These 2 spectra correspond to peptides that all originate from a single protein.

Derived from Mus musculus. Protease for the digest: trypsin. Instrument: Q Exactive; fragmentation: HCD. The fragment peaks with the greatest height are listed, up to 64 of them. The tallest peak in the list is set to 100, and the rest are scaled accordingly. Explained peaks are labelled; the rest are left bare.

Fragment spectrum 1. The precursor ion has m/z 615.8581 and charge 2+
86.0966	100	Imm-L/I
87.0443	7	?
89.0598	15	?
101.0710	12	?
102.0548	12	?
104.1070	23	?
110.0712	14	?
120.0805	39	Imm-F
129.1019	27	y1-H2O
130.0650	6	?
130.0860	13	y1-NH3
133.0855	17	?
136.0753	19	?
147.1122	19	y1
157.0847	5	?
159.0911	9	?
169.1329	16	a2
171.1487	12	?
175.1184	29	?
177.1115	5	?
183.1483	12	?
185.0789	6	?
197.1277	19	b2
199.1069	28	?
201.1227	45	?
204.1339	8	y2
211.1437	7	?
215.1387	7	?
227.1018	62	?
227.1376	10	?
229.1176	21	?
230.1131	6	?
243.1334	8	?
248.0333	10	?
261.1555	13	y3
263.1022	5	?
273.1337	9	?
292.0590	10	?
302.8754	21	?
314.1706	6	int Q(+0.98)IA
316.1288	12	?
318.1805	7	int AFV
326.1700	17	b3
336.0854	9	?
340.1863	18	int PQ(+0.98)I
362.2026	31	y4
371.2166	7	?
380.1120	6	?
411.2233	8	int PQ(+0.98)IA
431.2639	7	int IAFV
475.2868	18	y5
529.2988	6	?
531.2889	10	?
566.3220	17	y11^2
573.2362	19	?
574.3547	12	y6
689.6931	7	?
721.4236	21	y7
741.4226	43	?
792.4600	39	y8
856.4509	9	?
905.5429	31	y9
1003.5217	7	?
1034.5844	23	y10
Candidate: VPQ(+0.98)IAFVITGGK
Certainty: almost certain, 99%

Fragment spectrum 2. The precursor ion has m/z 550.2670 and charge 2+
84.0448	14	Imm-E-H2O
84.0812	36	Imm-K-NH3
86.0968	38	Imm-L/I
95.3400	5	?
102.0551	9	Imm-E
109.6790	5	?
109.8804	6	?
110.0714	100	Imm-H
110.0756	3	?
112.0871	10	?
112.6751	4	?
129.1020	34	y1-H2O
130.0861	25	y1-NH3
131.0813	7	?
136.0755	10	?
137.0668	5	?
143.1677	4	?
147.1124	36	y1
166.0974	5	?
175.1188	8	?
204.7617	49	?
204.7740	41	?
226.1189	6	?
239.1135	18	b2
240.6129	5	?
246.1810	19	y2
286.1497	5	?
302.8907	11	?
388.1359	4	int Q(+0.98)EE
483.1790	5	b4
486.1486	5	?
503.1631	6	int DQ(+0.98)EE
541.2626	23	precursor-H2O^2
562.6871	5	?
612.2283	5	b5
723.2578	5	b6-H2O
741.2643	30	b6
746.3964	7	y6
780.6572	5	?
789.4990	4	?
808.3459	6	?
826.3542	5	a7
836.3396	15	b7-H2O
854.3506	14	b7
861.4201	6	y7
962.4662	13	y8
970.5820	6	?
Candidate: HTDQ(+0.98)EELVK
Certainty: almost certain, 98%

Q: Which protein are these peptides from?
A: Collagen alpha-3(VI) chain (Col6a3, E9PWQ3).